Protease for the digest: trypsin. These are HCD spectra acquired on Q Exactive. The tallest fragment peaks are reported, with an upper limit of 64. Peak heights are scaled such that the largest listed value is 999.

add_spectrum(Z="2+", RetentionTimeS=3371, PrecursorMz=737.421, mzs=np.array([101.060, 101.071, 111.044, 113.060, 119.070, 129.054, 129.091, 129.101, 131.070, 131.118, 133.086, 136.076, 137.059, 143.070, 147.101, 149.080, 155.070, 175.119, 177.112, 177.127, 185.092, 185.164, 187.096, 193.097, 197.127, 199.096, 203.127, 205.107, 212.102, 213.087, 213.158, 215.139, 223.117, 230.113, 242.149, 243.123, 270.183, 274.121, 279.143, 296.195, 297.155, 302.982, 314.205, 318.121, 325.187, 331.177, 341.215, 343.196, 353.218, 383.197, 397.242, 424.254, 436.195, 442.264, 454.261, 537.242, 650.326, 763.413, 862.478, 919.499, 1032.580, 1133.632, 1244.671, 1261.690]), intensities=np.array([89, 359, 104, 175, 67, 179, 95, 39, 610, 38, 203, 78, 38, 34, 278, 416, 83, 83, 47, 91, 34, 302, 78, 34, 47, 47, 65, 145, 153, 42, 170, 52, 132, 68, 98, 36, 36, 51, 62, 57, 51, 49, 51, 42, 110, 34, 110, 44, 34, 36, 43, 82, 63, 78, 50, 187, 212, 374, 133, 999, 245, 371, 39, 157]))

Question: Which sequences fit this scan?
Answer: VLQTLGVLLTTC(cam)R [high, 90%]

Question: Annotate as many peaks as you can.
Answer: 101.071: imm. Q | 175.119: y1 | 185.164: a2 | 197.127: internal TL-H2O | 212.102: internal QT-H2O | 213.158: b2 | 215.139: internal TL | 230.113: internal QT | 242.149: internal LQ | 270.183: internal LGV | 318.121: y2-NH3 | 325.187: internal LQT-H2O | 341.215: b3 | 343.196: internal LQT | 424.254: b4-H2O | 436.195: y3 | 442.264: b4 | 537.242: y4 | 650.326: y5 | 763.413: y6 | 862.478: y7 | 919.499: y8 | 1032.580: y9 | 1133.632: y10 | 1244.671: y11-NH3 | 1261.690: y11

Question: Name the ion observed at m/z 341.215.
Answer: The m/z 341.215 peak is b3, meaning the first 3 residues (VLQ), charge 1+.

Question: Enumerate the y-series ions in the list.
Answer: y1, y3, y4, y5, y6, y7, y8, y9, y10 and y11.

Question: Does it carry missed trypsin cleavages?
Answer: It has none.